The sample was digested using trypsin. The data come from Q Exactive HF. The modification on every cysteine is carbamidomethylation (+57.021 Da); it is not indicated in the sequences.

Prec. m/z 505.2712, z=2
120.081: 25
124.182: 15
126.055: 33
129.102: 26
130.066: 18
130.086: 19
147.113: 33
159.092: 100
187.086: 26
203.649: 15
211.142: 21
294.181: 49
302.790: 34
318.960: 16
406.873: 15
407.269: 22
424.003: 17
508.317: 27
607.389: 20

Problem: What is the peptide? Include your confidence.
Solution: ESWVTLFK
ID confidence: 0.99

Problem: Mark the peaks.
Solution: imm(W) at 159.09, y2 at 294.18, y1 at 147.11, y4 at 508.32, y1-H2O at 129.10, imm(F) at 120.08, y3 at 407.27, y5 at 607.39, y1-NH3 at 130.09

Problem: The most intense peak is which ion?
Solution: It is imm(W) at m/z 159.092: the immonium ion of tryptophan.

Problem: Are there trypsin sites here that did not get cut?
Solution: No, none.

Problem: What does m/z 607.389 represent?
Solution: m/z 607.389, ion y5, the last 5 residues (VTLFK), charge 1+.

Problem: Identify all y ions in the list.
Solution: y1, y2, y3, y4 and y5.